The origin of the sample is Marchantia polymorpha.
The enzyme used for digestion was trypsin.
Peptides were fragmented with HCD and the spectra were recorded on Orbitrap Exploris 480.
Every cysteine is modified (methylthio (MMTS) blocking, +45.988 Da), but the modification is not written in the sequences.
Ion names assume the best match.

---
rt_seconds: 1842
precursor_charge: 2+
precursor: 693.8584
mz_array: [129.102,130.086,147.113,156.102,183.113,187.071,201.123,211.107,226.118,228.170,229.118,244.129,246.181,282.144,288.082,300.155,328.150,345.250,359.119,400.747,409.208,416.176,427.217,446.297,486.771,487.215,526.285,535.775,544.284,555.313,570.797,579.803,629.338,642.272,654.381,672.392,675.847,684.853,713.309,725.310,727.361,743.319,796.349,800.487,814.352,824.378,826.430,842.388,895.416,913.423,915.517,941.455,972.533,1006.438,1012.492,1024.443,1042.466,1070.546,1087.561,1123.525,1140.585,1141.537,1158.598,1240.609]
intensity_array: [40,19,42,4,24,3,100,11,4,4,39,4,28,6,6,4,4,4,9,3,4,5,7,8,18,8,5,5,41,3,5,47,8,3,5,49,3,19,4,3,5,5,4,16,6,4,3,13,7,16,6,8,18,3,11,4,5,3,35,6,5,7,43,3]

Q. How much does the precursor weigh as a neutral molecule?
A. From (m/z − 1.00728) × 2 we get 1385.702 Da.

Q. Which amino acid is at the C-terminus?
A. Lysine, K.

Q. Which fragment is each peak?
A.
129.102,y1-H2O
130.086,y1-NH3
147.113,y1
187.071,internal-AN[+0.9840]
201.123,a2
211.107,b2-H2O
228.170,y2-H2O
229.118,b2
244.129,internal-DK
246.181,y2
282.144,b3-H2O
288.082,internal-N[+0.9840]GD
300.155,b3
328.150,internal-PET
345.250,y3
359.119,internal-AN[+0.9840]GD
400.747,y7²⁺
416.176,internal-N[+0.9840]GDK
427.217,internal-PETV
446.297,y4
486.771,y9²⁺
526.285,internal-PETVV
535.775,y10-NH3²⁺
544.284,y10²⁺
570.797,y11-H2O²⁺
579.803,y11²⁺
629.338,y12²⁺
654.381,y6-H2O
672.392,y6
684.853,p-H2O²⁺
800.487,y7
915.517,y8
972.533,y9
1042.466,b10
1087.561,y10
1123.525,b11-H2O
1140.585,y11-H2O
1141.537,b11
1158.598,y11
1240.609,b12

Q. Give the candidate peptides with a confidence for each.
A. EVAN[+0.9840]GDKPETVVK [0.99]

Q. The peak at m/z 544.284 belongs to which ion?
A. At m/z 544.284: y10²⁺, corresponding to the last 10 residues (NGDKPETVVK), charge 2+.

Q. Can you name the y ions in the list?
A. y1, y2, y3, y4, y6, y7, y8, y9, y10, y11 and y12.